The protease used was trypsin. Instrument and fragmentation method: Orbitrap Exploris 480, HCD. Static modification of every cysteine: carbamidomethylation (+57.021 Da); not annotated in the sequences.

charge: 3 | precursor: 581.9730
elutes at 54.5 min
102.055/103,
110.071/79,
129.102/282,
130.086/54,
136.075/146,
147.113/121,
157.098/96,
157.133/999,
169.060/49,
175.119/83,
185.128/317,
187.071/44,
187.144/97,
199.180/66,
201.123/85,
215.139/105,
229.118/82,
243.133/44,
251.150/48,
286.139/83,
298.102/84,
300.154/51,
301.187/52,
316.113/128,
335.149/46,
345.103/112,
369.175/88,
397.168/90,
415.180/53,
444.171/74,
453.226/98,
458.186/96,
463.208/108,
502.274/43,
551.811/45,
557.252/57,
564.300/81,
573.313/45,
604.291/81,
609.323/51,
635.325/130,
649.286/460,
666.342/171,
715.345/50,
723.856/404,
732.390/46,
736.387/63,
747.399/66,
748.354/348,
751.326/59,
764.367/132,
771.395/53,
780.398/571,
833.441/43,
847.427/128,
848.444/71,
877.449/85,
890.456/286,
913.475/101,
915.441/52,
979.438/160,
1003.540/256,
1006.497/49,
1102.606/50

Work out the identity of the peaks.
{"y1": 147.113, "y5": 604.291, "y6": 732.390, "y7": 833.441, "y8": 890.456, "y9": 1003.540, "y9^2": 502.274, "y10": 1102.606, "y10^2": 551.811, "y11^2": 609.323, "y12^2": 666.342, "y13^2": 723.856, "y14^2": 780.398, "b2": 185.128, "y1-H2O": 129.102, "y1-NH3": 130.086, "y13-NH3^2": 715.345, "y14-H2O^2": 771.395, "a2": 157.133, "internal-ID-CO": 201.123, "internal-ID": 229.118, "internal-TKA": 301.187, "internal-DND": 345.103, "internal-DNDV": 444.171, "internal-IDND": 458.186, "immonium E": 102.055}

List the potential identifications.
AIIDNDVLGTKAEQEK (almost certain, 99%)
Apparently also in the isolation window: EGEVVWQCR (2+), giving y1 175.119, b2 187.071, b3 316.113, y2 335.149, b4 415.180, y3 463.208, y4 649.286, y5 748.354, y6 847.427